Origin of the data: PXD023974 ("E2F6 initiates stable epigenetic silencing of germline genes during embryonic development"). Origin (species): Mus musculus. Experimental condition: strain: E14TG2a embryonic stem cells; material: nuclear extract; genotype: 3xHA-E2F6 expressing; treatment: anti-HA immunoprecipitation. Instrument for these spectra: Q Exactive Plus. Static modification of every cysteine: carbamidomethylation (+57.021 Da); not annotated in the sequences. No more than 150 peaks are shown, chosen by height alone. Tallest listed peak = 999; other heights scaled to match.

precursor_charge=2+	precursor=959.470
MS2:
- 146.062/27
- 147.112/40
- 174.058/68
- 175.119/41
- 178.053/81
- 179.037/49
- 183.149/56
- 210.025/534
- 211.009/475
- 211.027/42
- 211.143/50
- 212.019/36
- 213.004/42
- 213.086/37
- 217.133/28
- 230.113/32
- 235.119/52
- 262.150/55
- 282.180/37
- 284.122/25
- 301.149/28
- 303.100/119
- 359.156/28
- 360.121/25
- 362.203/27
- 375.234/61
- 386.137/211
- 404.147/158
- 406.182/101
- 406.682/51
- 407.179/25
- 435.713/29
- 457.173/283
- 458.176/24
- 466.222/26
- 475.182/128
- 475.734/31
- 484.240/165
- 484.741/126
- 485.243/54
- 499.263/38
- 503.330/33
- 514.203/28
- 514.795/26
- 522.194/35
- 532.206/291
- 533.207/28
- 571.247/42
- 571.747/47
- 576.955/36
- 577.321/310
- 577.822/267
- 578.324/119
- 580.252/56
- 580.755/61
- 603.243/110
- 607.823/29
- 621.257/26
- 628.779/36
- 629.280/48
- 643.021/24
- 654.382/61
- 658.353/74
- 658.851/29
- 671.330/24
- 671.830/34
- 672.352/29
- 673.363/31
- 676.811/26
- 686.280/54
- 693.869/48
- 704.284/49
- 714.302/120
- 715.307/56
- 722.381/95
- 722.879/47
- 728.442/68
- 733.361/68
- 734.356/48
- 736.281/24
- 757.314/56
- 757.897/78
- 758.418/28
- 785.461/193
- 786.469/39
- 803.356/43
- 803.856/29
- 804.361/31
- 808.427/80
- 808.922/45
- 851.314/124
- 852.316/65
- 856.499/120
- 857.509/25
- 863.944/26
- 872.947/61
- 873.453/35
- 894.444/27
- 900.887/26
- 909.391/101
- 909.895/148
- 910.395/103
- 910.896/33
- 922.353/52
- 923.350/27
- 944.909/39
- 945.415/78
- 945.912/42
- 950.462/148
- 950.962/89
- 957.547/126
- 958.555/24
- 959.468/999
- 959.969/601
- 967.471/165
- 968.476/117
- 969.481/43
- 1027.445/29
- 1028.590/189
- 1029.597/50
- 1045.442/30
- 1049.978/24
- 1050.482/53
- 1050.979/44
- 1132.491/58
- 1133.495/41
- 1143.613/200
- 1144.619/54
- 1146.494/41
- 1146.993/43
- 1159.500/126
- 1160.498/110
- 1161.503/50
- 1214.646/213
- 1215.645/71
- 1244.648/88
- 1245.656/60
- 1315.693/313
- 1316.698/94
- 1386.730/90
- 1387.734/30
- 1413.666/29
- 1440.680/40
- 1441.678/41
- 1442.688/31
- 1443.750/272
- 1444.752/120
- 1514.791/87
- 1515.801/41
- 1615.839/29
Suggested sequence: (ac)-METAGATADATAGPQKLSR
Probability correct: 99%
Runners-up: none
Modifications: acetylation on the N-terminus
Formula: C78H132N24O30S
Calculated monoisotopic mass: 1916.9262 Da
Share of listed intensity explained: 52%
Backbone bonds with an ion: 17 of 18
Protein match: U2 small nuclear ribonucleoprotein auxiliary factor 35 kDa subunit-related protein 2 (Zrsr2, Q62377)
Protein's organism: Mus musculus
Precursor neutral mass: 1916.925 Da
Order not fixed by the main ion series: P14-Q15
Peaks accounted for:
* 146.062 = a1
* 174.058 = b1
* 175.119 = y1
* 230.113 = int(TAG)
* 262.150 = y2
* 301.149 = int(TAGA)
* 303.100 = b2
* 359.156 = int(ETAG)
* 375.234 = y3
* 386.137 = b3-H2O
* 404.147 = b3
* 457.173 = b4-H2O
* 458.176 = b4-H2O+i
* 475.182 = b4
* 503.330 = y4
* 514.795 = y10^2
* 532.206 = b5
* 533.207 = b5+i
* 603.243 = b6
* 607.823 = y12^2
* 658.353 = y13^2
* 658.851 = y13^2+i
* 686.280 = b7-H2O
* 693.869 = y14^2
* 704.284 = b7
* 722.381 = y15^2
* 722.879 = y15^2+i
* 728.442 = y6
* 757.314 = b8-H2O
* 757.897 = y16^2
* 785.461 = y7
* 786.469 = y7+i
* 808.427 = y17^2
* 808.922 = y17^2+i
* 856.499 = y8
* 857.509 = y8+i
* 863.944 = y18-H2O^2
* 872.947 = y18^2
* 873.453 = y18^2+i
* 950.462 = p-H2O^2
* 950.962 = p-H2O^2+i
* 957.547 = y9
* 958.555 = y9+i
* 959.468 = p^2
* 959.969 = p^2+i
* 1028.590 = y10
* 1029.597 = y10+i
* 1143.613 = y11
* 1144.619 = y11+i
* 1214.646 = y12
* 1215.645 = y12+i
* 1315.693 = y13
* 1316.698 = y13+i
* 1386.730 = y14
* 1387.734 = y14+i
* 1443.750 = y15
* 1444.752 = y15+i
* 1514.791 = y16
* 1515.801 = y16+i
* 1615.839 = y17